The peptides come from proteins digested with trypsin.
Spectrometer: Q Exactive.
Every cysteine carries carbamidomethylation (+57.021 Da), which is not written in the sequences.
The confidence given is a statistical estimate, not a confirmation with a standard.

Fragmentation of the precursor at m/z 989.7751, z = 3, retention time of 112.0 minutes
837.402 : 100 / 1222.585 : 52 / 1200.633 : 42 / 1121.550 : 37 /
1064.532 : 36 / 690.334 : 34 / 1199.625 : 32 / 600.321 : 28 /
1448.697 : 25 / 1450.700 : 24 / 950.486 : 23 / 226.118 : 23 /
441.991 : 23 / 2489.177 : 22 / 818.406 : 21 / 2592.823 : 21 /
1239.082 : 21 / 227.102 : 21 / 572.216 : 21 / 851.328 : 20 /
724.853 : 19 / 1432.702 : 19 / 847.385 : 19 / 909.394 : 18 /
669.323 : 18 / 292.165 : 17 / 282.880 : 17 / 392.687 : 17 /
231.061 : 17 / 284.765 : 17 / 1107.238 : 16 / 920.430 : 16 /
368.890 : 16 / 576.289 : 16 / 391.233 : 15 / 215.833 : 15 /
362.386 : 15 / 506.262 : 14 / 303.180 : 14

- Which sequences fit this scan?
  YKVDYPQMYSEDPETGNIFNCIQR, 90%

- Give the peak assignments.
  226.118: int. PQ; 227.102: int. PE; 292.165: b2; 303.180: y2; 391.233: b3; 506.262: b4; 576.289: y4; 669.323: b5; 690.334: y5; 724.853: y12(2+); 837.402: y6; 950.486: y7; 1064.532: y8; 1121.550: y9; 1222.585: y10; 1448.697: y12

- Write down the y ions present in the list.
  y2, y4, y5, y6, y7, y8, y9, y10 and y12.

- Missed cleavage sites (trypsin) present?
  1 found, after K2.